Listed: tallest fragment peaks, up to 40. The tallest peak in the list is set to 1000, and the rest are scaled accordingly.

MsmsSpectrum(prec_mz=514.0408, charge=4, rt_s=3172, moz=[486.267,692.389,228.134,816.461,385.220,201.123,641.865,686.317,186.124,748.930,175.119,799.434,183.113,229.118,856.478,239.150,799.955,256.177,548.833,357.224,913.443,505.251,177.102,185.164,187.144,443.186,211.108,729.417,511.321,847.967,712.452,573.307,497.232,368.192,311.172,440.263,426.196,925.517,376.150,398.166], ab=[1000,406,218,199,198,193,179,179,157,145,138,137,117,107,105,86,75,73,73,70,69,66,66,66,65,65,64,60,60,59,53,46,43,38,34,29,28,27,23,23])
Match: LDINTLTGEERVPVVNKR [90%]
Chemical formula: C88H153N27O29
Monoisotopic mass: 2052.1328 Da
Precursor error: +0.7 ppm
Intensity explained: 36%
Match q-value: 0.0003
From protein: Chromodomain-helicase-DNA-binding protein 7 (Chd7, A2AJK6)
Protein positions: 2625-2642
Observed mass: 2052.134 Da
Fragment annotation:
175.119: y1
201.123: a2
211.108: b2-H2O
229.118: b2
385.220: int. ERV
548.833: y9++
641.865: y11++
692.389: y12++
712.452: y6
748.930: y13++
847.967: y15-NH3++
856.478: y15++

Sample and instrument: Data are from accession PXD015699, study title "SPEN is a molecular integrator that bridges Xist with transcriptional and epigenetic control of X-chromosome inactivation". The biological material was derived from Mus musculus. Experimental condition: material: nuclear extract; extract: GFP-trap immunoprecipitate. Cleavage enzyme: trypsin. Which instrument and fragmentation? Q Exactive HF-X and HCD.